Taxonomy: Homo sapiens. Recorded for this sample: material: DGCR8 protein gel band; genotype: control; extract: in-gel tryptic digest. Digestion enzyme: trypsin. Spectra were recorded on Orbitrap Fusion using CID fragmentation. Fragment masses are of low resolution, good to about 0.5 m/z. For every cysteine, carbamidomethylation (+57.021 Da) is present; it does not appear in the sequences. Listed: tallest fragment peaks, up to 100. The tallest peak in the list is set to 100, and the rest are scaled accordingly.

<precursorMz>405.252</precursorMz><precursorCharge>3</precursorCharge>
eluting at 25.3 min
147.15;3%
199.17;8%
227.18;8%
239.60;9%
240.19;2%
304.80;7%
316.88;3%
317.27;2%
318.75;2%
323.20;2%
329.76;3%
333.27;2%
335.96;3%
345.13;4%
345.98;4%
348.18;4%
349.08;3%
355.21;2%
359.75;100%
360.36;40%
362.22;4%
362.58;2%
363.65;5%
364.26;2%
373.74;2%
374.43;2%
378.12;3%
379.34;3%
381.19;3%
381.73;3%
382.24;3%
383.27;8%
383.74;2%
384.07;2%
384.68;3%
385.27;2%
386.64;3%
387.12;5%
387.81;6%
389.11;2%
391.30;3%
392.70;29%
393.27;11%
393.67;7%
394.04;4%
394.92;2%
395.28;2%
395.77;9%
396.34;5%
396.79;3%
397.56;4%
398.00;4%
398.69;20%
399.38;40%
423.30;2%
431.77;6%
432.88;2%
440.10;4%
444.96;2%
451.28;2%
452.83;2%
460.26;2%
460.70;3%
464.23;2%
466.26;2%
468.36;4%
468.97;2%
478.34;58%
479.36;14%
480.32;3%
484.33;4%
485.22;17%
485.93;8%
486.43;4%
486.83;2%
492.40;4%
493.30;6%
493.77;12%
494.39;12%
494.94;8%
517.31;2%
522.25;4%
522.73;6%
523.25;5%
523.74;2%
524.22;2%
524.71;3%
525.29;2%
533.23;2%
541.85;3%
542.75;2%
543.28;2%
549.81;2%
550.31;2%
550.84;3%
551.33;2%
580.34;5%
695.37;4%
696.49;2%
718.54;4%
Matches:
  ILQLLHPH[+15.9949]VK (prob. 0.35)
  ILQLLH[+15.9949]PHVK (prob. 0.20)
  ILQLLHP[+15.9949]HVK (prob. 0.15)
The fragments leave the site open.
Measured neutral mass: 1212.734 Da
Peak identities (best match): 147.15 (y1+), 199.17 (a2+), 227.18 (b2+), 359.75 (b6++), 468.36 (b4+), 478.34 (y4-H2O+), 479.36 (y4-H2O+ isotope), 494.39 (y8++), 718.54 (b6+)